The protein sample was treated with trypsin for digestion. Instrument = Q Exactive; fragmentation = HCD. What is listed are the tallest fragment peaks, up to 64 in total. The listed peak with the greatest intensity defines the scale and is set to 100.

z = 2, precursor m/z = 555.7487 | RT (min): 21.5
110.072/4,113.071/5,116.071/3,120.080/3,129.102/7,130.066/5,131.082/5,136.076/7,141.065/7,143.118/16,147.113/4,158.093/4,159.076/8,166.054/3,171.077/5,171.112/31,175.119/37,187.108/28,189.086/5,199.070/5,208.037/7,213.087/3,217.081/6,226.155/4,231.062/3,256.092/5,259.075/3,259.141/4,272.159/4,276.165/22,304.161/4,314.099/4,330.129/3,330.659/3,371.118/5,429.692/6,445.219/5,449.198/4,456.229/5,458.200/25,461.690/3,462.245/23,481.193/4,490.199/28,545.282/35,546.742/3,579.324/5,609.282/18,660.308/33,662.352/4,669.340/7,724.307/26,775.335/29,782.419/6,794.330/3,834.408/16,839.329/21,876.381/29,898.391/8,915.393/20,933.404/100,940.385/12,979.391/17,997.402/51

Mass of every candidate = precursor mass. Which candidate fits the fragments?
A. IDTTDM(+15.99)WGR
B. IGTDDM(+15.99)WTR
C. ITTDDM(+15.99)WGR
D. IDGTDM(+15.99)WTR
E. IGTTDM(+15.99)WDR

Which one? B, IGTDDM(+15.99)WTR.

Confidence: 99%
Fragment matches: a2 (143.118) | y1-17 (158.093) | b2 (171.112) | y1 (175.119) | y2-17 (259.141) | b3 (272.159) | y2 (276.165) | y3-17 (445.219) | y7-18^2 (461.690) | y3 (462.245) | y8-18^2 (490.199) | y4-64 (545.282) | p-18^2 (546.742) | y4 (609.282) | y5-64 (660.308) | y5 (724.307) | y6-64 (775.335) | y6 (839.329) | y7-64 (876.381) | y8-64 (933.404) | y7 (940.385) | y8-18 (979.391) | y8 (997.402)